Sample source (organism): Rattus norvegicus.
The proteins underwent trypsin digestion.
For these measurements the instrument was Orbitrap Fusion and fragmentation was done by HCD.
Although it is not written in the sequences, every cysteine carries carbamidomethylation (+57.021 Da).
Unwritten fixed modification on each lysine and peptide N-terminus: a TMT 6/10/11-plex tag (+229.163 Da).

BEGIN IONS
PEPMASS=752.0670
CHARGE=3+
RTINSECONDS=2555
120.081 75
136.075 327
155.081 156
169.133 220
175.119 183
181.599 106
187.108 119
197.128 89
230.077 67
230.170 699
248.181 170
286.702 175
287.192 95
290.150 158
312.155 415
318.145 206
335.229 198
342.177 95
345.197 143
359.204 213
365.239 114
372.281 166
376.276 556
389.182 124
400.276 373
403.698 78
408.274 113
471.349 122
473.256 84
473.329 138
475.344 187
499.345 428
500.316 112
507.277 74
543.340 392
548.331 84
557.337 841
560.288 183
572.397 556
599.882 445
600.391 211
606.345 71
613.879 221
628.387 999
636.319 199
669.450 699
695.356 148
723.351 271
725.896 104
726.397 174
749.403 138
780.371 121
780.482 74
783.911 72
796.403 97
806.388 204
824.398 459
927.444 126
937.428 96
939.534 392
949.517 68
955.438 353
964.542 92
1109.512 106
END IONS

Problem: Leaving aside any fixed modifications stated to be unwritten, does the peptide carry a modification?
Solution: Nope.

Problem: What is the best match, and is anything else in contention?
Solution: ESNYTMPGYALEPPVK
Match probability: 99%

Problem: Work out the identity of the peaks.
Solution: y1 at 376.276; y2 at 475.344; y3 at 572.397; y3²⁺ at 286.702; y4 at 669.450; y4²⁺ at 335.229; b3 at 560.288; b4 at 723.351; b5 at 824.398; b6 at 955.438; b8 at 1109.512; y5-H2O at 780.482; b5-H2O at 806.388; b6-H2O at 937.428; a4 at 695.356; a5 at 796.403; a6 at 927.444; PGY internal at 318.145; PGYA internal at 389.182; immonium Y at 136.075; tag ion at 230.170

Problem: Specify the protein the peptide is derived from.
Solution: Deaminated glutathione amidase (Nit1, Q7TQ94), residues 178 to 193.

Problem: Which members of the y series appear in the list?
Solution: y1, y2, y3 and y4.

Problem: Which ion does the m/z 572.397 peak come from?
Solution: m/z 572.397 is assigned as y3, that is, the last 3 residues (PVK), charge 1+.